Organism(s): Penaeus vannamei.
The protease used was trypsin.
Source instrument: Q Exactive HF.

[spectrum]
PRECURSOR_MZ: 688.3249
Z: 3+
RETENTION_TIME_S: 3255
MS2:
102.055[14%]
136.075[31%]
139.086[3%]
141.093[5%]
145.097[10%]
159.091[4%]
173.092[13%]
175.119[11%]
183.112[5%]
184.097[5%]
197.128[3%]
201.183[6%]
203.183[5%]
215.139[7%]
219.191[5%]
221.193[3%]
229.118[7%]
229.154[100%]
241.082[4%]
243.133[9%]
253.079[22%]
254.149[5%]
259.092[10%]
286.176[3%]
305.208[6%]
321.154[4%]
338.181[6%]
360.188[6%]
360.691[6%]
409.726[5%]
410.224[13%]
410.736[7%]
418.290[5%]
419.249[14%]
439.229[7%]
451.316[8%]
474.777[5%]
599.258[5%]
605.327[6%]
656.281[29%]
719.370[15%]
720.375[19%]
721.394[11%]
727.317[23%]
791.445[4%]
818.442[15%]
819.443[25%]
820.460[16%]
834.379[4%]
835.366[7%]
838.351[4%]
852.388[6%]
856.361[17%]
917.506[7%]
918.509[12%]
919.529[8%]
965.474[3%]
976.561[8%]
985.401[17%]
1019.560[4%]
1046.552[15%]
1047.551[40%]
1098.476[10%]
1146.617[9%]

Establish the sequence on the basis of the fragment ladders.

Precursor m/z 688.3249, charge 3+, neutral mass 2061.953 Da.

y series, read from the C-terminus, starting from water plus a proton (19.018):
y1 175.119: +156.101 = R
y2 338.181: +163.062 = Y
y3 439.229: +101.048 = T
y4 599.258: +160.029 = C(+57.02)
y5 656.281: +57.023 = G
y6 727.317: +71.036 = A
y7 856.361: +129.044 = E
y8 985.401: +129.040 = E
y9 1098.476: +113.075 = L/I
Whole peptide (MH+) minus the last y ion: 964.48 = a stretch of undetermined residues

b ladder, starting at 1.007 for a proton, read from the N-terminus:
b2 173.092: +172.085 = a gap that may be A + T (this step gives no order)
b3 286.176: +113.084 = L/I
b ion 852.388: +566.212 = a stretch of undetermined residues
b ion 965.474: +113.086 = L/I

These steps get as far as [172.085 Da]L[566.212 Da]LLEEAGC[Carbamidomethyl]TYR, leaving the gaps open. Read L as L or I.

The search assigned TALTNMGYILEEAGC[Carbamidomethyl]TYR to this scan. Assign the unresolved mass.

172.085 Da is TA, whose residues add up to 172.085.
566.212 Da is TNMGY, whose residues add up to 566.216.
Total: 2061.950 Da calculated, 2061.953 Da from the precursor.

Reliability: 0.99
Fragment matches: 136.08 imm Y | 656.28 y5 | 727.32 y6 | 985.40 y8 | 856.36 y7 | 102.06 imm E | 173.09 b2 | 175.12 y1 | 145.10 a2 | 1098.48 y9 | 835.37 b8-NH3 | 439.23 y3 | 852.39 b8 | 338.18 y2 | 599.26 y4 | 321.15 y2-NH3 | 834.38 b8-H2O | 838.35 y7-H2O | 286.18 b3 | 965.47 b9